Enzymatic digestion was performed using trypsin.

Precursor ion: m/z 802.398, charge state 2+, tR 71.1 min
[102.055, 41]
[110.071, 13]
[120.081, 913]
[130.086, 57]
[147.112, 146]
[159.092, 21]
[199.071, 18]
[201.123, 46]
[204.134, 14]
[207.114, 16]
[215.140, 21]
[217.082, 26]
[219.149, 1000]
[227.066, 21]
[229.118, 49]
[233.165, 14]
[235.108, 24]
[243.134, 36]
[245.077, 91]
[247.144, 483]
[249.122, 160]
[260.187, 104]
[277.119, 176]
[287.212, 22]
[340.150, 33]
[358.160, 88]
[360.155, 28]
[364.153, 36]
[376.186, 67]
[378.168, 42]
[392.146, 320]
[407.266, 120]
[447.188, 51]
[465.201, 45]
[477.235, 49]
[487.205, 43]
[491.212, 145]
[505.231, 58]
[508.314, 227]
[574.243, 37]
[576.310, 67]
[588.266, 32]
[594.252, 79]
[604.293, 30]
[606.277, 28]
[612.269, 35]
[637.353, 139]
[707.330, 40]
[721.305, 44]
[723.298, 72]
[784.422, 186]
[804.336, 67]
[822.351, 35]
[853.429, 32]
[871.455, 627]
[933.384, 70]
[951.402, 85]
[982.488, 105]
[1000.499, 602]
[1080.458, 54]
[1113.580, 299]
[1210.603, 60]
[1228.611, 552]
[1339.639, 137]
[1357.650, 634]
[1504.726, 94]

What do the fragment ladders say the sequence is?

With m/z 802.398 and charge 2+, the precursor has a neutral mass of 1602.781 Da.

y ladder from the C-terminus, baseline water + proton = 19.018:
y1 147.112: +128.094 = K
y3 407.266: +260.154 = a gap (could be F + L/I, in either order)
y4 508.314: +101.048 = T
y5 637.353: +129.039 = E
y6 784.422: +147.069 = F
y7 871.455: +87.033 = S
y8 1000.499: +129.044 = E
y9 1113.580: +113.081 = L/I
y10 1228.611: +115.031 = D
y11 1357.650: +129.039 = E
y12 1504.726: +147.076 = F
Subtracting the last y ion from MH+: 99.06 = V

We read the b series from the N-terminus, starting from a proton (1.007):
b2 247.144: +246.137 = a gap (could be F + V, in either order)
b3 376.186: +129.042 = E
b4 491.212: +115.026 = D
b5 604.293: +113.081 = L/I

That gives VFEDLESFET<gap 260.154>K; these steps do not settle the rest. I and L are not distinguished.

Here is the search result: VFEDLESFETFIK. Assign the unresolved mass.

260.154 Da is FI, whose residues add up to 260.152.
Calculated mass 1602.782 Da; observed 1602.781 Da.

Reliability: near certain, 99%
Assignments: 219.149 -> a2 | 120.081 -> Imm-F | 1357.650 -> y11 | 871.455 -> y7 | 1000.499 -> y8 | 1228.611 -> y10 | 247.144 -> b2 | 392.146 -> int FED | 1113.580 -> y9 | 508.314 -> y4 | 784.422 -> y6 | 277.119 -> int FE | 249.122 -> int TF | 147.112 -> y1 | 491.212 -> b4 | 637.353 -> y5 | 1339.639 -> y11-H2O | 407.266 -> y3 | 982.488 -> y8-H2O | 1504.726 -> y12 | 245.077 -> int ED | 358.160 -> int EDL | 376.186 -> b3 | 1210.603 -> y10-H2O | 505.231 -> int FEDL | 130.086 -> y1-NH3 | 229.118 -> int DL | 477.235 -> int LESF | 201.123 -> int DL-CO | 465.201 -> int SFET | 487.205 -> int EDLE | 378.168 -> int FET | 102.055 -> Imm-E | 364.153 -> int ESF | 243.134 -> int LE | 340.150 -> int EDL-H2O | 604.293 -> b5 | 360.155 -> int FET-H2O | 217.082 -> int ES | 235.108 -> int SF | 227.066 -> int ED-H2O | 215.140 -> int LE-CO | 199.071 -> int ES-H2O | 207.114 -> int SF-CO